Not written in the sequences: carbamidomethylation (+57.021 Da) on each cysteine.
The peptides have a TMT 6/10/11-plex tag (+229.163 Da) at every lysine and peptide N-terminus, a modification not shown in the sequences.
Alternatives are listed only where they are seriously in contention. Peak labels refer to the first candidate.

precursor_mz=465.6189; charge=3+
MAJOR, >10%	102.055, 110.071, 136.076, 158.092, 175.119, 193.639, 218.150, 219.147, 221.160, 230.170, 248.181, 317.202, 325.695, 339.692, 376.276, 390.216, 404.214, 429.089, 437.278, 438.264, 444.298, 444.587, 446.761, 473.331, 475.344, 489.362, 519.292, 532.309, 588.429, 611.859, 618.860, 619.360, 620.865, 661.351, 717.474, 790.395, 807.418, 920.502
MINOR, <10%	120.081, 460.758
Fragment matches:
y1 +K: 376.28
y2 +V: 475.34
y3 +I: 588.43
y4 +E: 717.47
b1++ +R: 193.64
b3++ +YE: 339.69
b4 +E: 807.42
b4++: 404.21
b5 +I: 920.50
b5++: 460.76
b2-NH3: 532.31
b3-NH3: 661.35
b4-NH3: 790.40
immonium E: 102.06
immonium Y: 136.08
tag ion: 230.17
Candidate: RYEEIVK
Confidence in the match: high
Mods: only the fixed ones; Calculated monoisotopic mass: 1393.8335 Da; Mass error: +1.0 ppm; Intensity explained: 51%; Backbone bonds with an ion: 5 of 6; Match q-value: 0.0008; Observed mass: 1393.835 Da

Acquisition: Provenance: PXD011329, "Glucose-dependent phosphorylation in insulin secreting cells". organism=Rattus norvegicus. Experimental condition: strain: INS-1E; material: cell lysate; medium: Krebs-Ringer bicarbonate HEPES buffer; multiplexed conditions: high glucose 16.7 mM and low glucose 2.5 mM at 5, 30 and 60 min. Digest: trypsin. Measured on LTQ Orbitrap Elite.